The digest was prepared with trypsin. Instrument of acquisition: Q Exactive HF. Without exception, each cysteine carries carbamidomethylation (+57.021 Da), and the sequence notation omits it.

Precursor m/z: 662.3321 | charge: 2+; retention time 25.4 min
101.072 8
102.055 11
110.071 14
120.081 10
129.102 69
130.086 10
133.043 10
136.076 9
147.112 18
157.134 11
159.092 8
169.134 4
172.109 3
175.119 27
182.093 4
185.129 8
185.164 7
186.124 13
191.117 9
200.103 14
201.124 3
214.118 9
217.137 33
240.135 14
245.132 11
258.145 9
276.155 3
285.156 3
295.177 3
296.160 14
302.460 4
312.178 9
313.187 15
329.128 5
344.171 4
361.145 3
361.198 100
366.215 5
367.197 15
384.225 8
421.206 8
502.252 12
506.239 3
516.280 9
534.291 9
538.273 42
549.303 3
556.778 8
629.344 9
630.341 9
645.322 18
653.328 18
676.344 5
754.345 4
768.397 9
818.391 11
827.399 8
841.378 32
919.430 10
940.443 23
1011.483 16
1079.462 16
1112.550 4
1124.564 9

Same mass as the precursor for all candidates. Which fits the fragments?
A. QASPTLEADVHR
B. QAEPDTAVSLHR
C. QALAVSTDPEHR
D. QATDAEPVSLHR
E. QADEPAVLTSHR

Answer: C, QALAVSTDPEHR. Matches among the b and y ions: 4 for A, 4 for B, 12 for C, 4 for D and 4 for E.

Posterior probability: 90%
Marked peaks: a1 101.072 | immonium E 102.055 | immonium H 110.071 | a2 172.109 | y1 175.119 | b2-H2O 182.093 | b2 200.103 | AVS-H2O internal 240.135 | AVS internal 258.145 | b3-H2O 295.177 | b3-NH3 296.160 | y2 312.178 | b3 313.187 | b4-H2O 366.215 | b4-NH3 367.197 | b4 384.225 | y9 2+ 506.239 | y4 538.273 | prec-H2O 2+ 653.328 | y6 754.345 | y7 841.378 | y8 940.443 | y9 1011.483 | y10 1124.564
Likely co-fragmented peptide: MLCTTTNPEEK (2+), giving y1 147.112 | b2 245.132 | y2 276.155 | y4 502.252 | y7 818.391 | y8 919.430 | y9 1079.462